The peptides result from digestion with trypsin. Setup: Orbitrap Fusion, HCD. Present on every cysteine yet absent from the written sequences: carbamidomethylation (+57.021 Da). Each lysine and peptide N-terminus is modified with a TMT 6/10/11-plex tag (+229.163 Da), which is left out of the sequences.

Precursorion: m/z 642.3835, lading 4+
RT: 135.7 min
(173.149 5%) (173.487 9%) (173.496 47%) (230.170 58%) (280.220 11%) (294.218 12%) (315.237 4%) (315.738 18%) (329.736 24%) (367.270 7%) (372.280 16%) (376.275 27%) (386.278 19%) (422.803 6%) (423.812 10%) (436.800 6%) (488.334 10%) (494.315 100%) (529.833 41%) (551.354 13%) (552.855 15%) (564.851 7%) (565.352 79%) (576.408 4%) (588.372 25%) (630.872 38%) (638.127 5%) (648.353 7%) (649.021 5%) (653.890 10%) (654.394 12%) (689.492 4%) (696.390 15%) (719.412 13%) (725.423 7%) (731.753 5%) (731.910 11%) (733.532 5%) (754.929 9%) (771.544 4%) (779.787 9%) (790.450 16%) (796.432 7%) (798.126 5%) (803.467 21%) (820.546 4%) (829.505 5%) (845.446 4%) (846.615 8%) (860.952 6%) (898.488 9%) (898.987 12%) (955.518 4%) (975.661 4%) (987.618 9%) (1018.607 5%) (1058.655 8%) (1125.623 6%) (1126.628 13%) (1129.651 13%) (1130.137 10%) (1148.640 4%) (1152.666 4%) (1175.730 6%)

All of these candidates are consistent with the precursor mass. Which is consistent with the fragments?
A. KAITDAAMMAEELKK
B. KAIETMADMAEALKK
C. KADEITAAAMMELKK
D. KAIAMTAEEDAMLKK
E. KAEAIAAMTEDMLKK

A

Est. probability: 99%
Annotation:
376.275	y1 +K
733.532	y2 +K
367.270	y2(2+)
846.615	y3 +L
423.812	y3(2+)
975.661	y4 +E
488.334	y4(2+)
552.855	y5(2+) +E
1175.730	y6 +A
588.372	y6(2+)
653.890	y7(2+) +M
719.412	y8(2+) +M
754.929	y9(2+) +A
790.450	y10(2+) +A
898.488	y12(2+) +TD
294.218	b1(2+) +K
329.736	b2(2+) +A
771.544	b3 +I
386.278	b3(2+)
436.800	b4(2+) +T
987.618	b5 +D
494.315	b5(2+)
1058.655	b6 +A
529.833	b6(2+)
565.352	b7(2+) +A
630.872	b8(2+) +M
696.390	b9(2+) +M
731.910	b10(2+) +A
796.432	b11(2+) +E
860.952	b12(2+) +E
638.127	precursor-17(4+)
230.170	whole tag
654.394	y7(2+)+i
898.987	y12(2+)+i